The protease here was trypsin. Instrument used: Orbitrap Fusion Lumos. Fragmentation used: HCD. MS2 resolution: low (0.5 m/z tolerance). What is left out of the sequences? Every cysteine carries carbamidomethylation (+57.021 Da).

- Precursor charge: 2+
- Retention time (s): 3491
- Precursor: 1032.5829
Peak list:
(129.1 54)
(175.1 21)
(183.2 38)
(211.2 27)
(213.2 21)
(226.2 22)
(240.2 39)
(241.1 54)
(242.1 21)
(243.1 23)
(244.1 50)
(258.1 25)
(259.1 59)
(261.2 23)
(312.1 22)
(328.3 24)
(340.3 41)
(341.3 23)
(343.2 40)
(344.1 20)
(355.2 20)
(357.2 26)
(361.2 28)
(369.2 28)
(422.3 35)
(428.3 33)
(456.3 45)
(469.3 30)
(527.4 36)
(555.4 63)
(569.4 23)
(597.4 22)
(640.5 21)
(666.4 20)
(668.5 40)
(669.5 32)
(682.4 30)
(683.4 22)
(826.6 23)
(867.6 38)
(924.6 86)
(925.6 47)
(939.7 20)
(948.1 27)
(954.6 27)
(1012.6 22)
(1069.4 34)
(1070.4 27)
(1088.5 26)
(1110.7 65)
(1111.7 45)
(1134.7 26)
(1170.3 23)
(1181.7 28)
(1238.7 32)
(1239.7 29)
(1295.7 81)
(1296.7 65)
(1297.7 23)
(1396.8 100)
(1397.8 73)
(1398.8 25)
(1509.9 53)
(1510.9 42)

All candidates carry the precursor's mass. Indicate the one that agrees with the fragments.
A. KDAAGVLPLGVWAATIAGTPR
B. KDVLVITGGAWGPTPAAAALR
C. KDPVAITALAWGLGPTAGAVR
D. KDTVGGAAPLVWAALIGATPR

The answer is B, KDVLVITGGAWGPTPAAAALR. Matches (b and y ions) = 2 for A, 17 for B, 4 for C and 4 for D.

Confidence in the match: almost certain, 99%
Fragment assignments: 175.1 y1; 226.2 b2-H2O; 244.1 b2; 343.2 b3; 428.3 a4; 456.3 b4; 527.4 a5; 555.4 b5; 640.5 a6; 668.5 b6; 826.6 b8; 867.6 y9; 924.6 y10; 925.6 y10 iso1; 954.6 b10; 1110.7 y11; 1111.7 y11 iso1; 1181.7 y12; 1238.7 y13; 1239.7 y13 iso1; 1295.7 y14; 1296.7 y14 iso1; 1396.8 y15; 1397.8 y15 iso1; 1509.9 y16; 1510.9 y16 iso1